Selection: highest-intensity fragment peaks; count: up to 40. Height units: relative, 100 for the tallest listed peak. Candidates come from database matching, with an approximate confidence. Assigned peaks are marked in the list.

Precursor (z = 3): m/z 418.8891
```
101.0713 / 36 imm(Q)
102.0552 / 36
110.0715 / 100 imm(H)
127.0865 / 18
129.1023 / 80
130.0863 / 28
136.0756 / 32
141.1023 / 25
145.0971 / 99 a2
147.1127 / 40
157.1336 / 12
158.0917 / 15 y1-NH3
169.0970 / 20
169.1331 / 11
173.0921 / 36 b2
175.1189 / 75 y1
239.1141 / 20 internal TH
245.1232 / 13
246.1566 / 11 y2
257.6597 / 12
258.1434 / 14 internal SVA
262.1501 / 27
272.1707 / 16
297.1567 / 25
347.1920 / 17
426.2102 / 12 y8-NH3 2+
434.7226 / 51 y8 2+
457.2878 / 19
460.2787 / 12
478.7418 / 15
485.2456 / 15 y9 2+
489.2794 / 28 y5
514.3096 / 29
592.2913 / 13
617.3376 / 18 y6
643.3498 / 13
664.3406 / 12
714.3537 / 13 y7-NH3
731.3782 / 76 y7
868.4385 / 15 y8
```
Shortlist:
1) TALTHNQGSVAR (secure, 99%)
Mods: none
Calculated monoisotopic mass: 1253.6476 Da
Mass error: -1.7 ppm
Intensity explained: 55%
Backbone bonds with an ion: 8 of 11
Species: Homo sapiens
Precursor neutral mass: 1253.645 Da
Order not shown by the fragments: T1-A2, G8-V10

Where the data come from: Species of origin: Homo sapiens. The sample: strain: VCaP; material: prostate cancer cell line. Digestion enzyme: trypsin. The measurements used Q Exactive Plus as the mass spectrometer and HCD for fragmentation.